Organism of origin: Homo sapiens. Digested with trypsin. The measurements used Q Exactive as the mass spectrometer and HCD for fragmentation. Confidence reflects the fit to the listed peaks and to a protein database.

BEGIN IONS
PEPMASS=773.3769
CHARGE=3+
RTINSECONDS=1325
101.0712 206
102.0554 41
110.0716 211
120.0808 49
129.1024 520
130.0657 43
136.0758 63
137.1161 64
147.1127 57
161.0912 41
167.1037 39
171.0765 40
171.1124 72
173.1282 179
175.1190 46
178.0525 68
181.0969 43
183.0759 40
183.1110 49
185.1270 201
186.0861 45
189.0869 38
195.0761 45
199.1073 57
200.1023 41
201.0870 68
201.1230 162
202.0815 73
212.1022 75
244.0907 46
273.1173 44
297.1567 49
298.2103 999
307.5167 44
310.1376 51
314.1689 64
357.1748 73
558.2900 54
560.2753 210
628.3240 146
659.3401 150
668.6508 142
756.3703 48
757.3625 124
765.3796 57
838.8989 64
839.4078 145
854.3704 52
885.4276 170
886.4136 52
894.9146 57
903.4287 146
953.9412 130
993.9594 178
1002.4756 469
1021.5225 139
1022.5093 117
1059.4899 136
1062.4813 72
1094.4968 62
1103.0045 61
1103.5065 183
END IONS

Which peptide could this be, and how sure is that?
ISNPTEFQNHEK[+8.0142]QESQDLR[+10.0083]
Est. probability: 99%

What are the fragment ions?
185.1270 y1
298.2103 y2
628.3240 y5
757.3625 y6
885.4276 y7
1021.5225 y8
765.3796 y12++
838.8989 y13++
903.4287 y14++
953.9412 y15++
1002.4756 y16++
668.6508 y16+++
1059.4899 y17++
1103.0045 y18++
201.1230 b2
756.3703 y12-H2O++
894.9146 y14-NH3++
993.9594 y16-NH3++
1094.4968 y18-NH3++
183.1110 b2-H2O
297.1567 b3-H2O
173.1282 a2
171.1124 internal PT-CO
181.0969 internal PT-H2O
199.1073 internal PT
202.0815 internal SN
212.1022 internal NP
244.0907 internal QD
357.1748 internal QDL
101.0712 Q immonium
102.0554 E immonium
110.0716 H immonium
120.0808 F immonium